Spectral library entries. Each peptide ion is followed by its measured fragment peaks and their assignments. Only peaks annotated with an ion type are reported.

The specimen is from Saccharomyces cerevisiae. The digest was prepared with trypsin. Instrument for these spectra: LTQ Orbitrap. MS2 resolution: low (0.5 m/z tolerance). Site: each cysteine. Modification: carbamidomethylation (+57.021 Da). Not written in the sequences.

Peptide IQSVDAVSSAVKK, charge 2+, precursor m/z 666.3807
- 1090.65 | 10000 y(11)
- 657.47 | 7183 p-H2O 2+
- 904.60 | 4194 y(9)
- 546.08 | 3044 y(11) 2+
- 1091.76 | 2683 y(11) 13C
- 789.44 | 1943 y(8)
- 1003.64 | 1814 y(10)
- 619.49 | 1809 y(6)
- 905.57 | 1194 y(9) 13C
- 718.58 | 1116 y(7)
- 609.98 | 1037 y(12) 2+
- 242.30 | 864 b(2)
- 790.56 | 728 y(8) 13C
- 543.39 | 595 b(5)
- 410.35 | 455 b(4)-H2O
- 532.47 | 445 y(5)
- 620.43 | 437 y(6) 13C
- 329.22 | 434 b(3)
- 719.54 | 379 y(7) 13C
- 1039.56 | 299 b(11)-H2O
- 525.34 | 238 b(5)-H2O
Conf.: firm